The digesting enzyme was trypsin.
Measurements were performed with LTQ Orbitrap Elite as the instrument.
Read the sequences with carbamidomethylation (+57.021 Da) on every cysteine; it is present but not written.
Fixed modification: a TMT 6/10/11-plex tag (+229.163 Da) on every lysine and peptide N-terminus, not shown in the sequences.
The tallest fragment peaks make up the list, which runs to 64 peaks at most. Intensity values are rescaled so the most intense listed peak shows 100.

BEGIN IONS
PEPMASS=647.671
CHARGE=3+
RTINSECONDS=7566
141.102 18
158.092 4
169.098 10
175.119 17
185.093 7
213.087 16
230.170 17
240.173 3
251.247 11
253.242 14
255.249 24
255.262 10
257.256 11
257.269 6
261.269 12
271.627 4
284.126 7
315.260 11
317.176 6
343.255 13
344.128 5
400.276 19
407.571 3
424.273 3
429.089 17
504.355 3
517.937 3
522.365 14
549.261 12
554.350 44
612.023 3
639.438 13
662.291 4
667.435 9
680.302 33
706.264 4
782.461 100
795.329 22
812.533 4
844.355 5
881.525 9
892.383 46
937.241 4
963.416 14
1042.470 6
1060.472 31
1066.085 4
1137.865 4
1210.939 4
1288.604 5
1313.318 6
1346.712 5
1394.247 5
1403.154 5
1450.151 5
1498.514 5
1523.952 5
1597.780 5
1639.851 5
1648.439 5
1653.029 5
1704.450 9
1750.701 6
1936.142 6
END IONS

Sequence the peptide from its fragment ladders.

Precursor (3+) at m/z 647.671: neutral mass 1939.991 Da.

The y ions, taken from the C-terminus, build up from water plus a proton (19.018):
y1 175.119: +156.101 = R
y(n) 549.261: +374.142 = unidentified residues
y(n) 680.302: +131.041 = M
y(n) 795.329: +115.027 = D
y(n) 892.383: +97.054 = P
y(n) 963.416: +71.033 = A
y(n) 1060.472: +97.056 = P
Remainder from the last y ion to MH+: 880.53 = unidentified residues

From a start of one proton (1.007), the b ions read from the N-terminal end:
b1 343.255: +342.248 = L/I with the terminal +229.16
b2 400.276: +57.021 = G
b4 554.350: +154.074 = a gap that could be G + P
b5 667.435: +113.085 = L/I
b6 782.461: +115.026 = D
b7 881.525: +99.064 = V

Combined: LG[154.074 Da]LDVPAPDM[374.142 Da]R. These steps give only the mass of each gap. L stands for leucine or isoleucine, which have the same mass.

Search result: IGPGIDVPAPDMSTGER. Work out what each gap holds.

154.074: PG, 154.074 by calculation
374.142: STGE, 374.144 by calculation
Peptide mass: 1939.988 Da (calculated).

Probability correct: 99%
What each peak is:
175.119 y_1
549.261 y_5
680.302 y_6
795.329 y_7
892.383 y_8
963.416 y_9
1060.472 y_10
343.255 b_1
400.276 b_2
554.350 b_4
667.435 b_5
782.461 b_6
881.525 b_7
158.092 y_1-17
662.291 y_6-18
1042.470 y_10-18
315.260 a_1
639.438 a_5
141.102 int(PA-28)
169.098 int(PA)
185.093 int(PD-28)
213.087 int(PD)
284.126 int(APD)
344.128 int(PDM)
230.170 tag ion